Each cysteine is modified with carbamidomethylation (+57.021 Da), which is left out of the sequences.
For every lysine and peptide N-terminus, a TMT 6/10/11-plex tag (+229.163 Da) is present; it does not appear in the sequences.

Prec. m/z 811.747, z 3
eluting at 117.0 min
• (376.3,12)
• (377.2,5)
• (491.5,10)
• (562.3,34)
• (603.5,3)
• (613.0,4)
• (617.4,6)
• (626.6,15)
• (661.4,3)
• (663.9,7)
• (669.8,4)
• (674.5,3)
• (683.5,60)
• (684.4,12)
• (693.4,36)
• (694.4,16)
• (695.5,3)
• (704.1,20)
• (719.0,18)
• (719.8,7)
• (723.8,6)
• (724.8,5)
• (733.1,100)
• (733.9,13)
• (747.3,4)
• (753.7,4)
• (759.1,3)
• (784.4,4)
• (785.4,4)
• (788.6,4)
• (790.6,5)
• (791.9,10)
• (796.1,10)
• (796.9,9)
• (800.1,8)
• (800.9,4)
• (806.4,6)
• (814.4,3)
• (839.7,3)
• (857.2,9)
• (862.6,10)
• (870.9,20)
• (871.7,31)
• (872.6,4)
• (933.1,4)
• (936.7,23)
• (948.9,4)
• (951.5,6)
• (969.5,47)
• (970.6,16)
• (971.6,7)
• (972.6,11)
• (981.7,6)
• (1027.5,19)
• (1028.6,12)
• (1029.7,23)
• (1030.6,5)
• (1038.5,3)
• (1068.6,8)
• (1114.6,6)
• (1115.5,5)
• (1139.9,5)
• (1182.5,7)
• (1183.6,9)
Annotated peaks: b(10)^2 at 733.1, b(9)^2 at 683.5, y(6) at 969.5, y(4) at 693.4, y(3) at 562.3, b(13)^2 at 936.7, b(15)^2 at 1029.7, b(12)^2 at 870.9, y(10)^2 at 704.1, b(6) at 1027.5, y(6) iso1 at 970.6, y(4) iso1 at 694.4, b(8)^2 at 626.6, y(1) at 376.3, b(6) iso1 at 1028.6, y(2) at 491.5, y(7) at 1068.6, y(6)-H2O at 951.5, y(5) at 806.4, y(14)^2 at 981.7, b(7) at 1114.6, b(7) iso1 at 1115.5, b(11)^2 at 814.4
Best match: LEYNYN(deam)SHNVYIMADK - medium; alternatively LEYN(deam)YNSHNVYIMADK - very low
The site of the modification is ambiguous.
Protein: Green fluorescent protein (GFP, P42212)

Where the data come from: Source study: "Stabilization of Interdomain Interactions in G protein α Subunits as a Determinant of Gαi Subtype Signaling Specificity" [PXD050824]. Biological source: Homo sapiens. Proteolysis: trypsin. Spectra were acquired by CID fragmentation; the instrument was Orbitrap Fusion. Low-resolution MS/MS; allow 0.5 m/z on fragment masses.